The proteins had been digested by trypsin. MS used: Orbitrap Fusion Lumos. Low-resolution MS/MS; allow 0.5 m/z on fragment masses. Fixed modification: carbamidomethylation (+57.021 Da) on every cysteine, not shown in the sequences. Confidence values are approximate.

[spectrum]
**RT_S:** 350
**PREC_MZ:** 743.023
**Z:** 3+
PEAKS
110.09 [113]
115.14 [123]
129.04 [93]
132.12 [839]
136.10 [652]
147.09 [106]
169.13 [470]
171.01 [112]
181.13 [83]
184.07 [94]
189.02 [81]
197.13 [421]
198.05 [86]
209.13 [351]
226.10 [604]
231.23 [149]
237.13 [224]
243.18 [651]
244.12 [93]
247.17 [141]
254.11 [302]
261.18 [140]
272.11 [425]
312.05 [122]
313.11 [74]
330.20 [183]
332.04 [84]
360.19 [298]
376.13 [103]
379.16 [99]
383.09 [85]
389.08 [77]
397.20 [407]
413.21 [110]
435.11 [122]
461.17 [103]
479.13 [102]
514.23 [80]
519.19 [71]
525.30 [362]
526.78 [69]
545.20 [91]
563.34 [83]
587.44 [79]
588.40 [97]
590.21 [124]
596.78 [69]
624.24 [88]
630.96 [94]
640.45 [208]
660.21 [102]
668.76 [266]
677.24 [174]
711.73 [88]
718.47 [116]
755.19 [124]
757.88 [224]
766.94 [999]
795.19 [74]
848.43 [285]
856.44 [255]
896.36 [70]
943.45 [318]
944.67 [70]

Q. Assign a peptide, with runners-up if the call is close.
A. {"NQSTTYPVYTESTDDKHLK": 0.99}

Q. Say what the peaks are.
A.
147.09 y(1)
397.20 y(3)
525.30 y(4)
640.45 y(5)
856.44 y(7)
943.45 y(8)
587.44 y(10)²⁺
668.76 y(11)²⁺
718.47 y(12)²⁺
766.94 y(13)²⁺
848.43 y(14)²⁺
243.18 b(2)
330.20 b(3)
226.10 b(2)-NH3
413.21 b(4)-H2O
514.23 b(5)-H2O
677.24 b(6)-H2O or b(12)-H2O²⁺
110.09 imm H
136.10 imm Y

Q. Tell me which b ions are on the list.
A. b2 and b3.

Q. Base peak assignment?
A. The signal at m/z 766.94 is annotated y(13)²⁺: the last 13 residues (PVYTESTDDKHLK), charge 2+.